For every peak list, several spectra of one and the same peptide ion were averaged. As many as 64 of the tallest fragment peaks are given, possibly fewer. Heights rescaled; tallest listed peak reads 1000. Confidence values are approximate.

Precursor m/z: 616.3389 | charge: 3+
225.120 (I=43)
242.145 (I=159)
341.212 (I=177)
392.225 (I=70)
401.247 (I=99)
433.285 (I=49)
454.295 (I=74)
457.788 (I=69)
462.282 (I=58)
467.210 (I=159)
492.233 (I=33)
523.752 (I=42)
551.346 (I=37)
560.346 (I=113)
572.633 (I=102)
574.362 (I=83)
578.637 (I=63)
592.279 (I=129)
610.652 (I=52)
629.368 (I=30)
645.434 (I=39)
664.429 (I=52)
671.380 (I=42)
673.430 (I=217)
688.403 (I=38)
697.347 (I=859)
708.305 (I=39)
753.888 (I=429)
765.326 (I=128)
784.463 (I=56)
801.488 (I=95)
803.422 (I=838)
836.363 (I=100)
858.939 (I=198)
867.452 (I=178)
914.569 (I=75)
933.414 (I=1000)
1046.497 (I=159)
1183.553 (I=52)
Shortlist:
#1 IQVIPLHLPAGDTSTER	high, 99%
Calculated mass: 1845.9949 Da
Cleavages seen: 12 of 16
Annotation:
| m/z | ion |
|---|---|
| 933.414 | y9 |
| 697.347 | y13++ |
| 803.422 | y15++ |
| 753.888 | y14++ |
| 858.939 | y16-NH3++ |
| 867.452 | y16++ |
| 341.212 | b3 |
| 467.210 | y9++ |
| 242.145 | b2 |
| 1046.497 | y10 |
| 592.279 | y11++ |
| 765.326 | y7 |
| 836.363 | y8 |
| 401.247 | b7++ |
| 801.488 | b7 |
| 914.569 | b8 |
| 454.295 | b4 |
| 457.788 | b8++ |
| 578.637 | y16+++ |
| 784.463 | b7-NH3 |
| 610.652 | parent-NH3+++ |
| 1183.553 | y11 |
| 664.429 | b6 |
| 225.120 | b2-NH3 |
| 523.752 | y10++ |
| 708.305 | y6 |
| 551.346 | b5 |
| 492.233 | y4 |
| 629.368 | internal-PLHLPA |

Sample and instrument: Sample from Zea mays. Fragmented by CID.